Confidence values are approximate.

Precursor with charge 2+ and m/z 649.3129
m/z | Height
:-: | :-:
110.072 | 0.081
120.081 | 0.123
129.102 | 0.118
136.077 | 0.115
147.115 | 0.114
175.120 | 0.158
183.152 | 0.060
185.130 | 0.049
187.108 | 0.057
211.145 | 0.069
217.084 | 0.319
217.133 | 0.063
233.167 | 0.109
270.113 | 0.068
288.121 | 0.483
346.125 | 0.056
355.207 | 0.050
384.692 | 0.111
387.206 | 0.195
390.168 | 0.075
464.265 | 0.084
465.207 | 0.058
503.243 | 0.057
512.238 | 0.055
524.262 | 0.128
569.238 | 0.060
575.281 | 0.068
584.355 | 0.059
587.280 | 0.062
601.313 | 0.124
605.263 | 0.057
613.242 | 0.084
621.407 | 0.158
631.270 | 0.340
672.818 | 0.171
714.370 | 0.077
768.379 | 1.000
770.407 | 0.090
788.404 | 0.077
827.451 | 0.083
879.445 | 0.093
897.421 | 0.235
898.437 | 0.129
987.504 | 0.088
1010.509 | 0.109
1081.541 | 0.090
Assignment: TDALEPFHPDR
Conf.: firm, 99%
Chemical formula: C57H84N16O19; Theoretical neutral mass: 1296.6099 Da; Error: +1.1 ppm; Bond coverage: 7 of 10; Residues whose order the peaks leave open: T1-D2, P6-F7, P9-D10
Peak annotations:
- imm(H), 110.072
- imm(F), 120.081
- y1, 175.120
- AL internal, 185.130
- b2, 217.084
- b3-H2O, 270.113
- b3, 288.121
- y6²⁺, 384.692
- y3, 387.206
- b5-H2O, 512.238
- y4, 524.262
- y6, 768.379
- y7, 897.421
- y8, 1010.509
- y9, 1081.541

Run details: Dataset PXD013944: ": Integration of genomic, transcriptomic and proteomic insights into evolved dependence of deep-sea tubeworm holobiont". Metaproteomic profiling of the symbiont-bearing trophosome of a methane-seep tubeworm, integrated with symbiont genome and holobiont transcriptome data, to study host-symbiont interdependence. Trophosome tissue from three individuals served as replicates; there are no experimental treatment groups. Conditions of this sample: organism: Paraescarpia echinospica with endosymbiont; material: trophosome; setting: deep-sea cold seep. The peptides come from proteins digested with trypsin. Spectra were acquired on LTQ Orbitrap.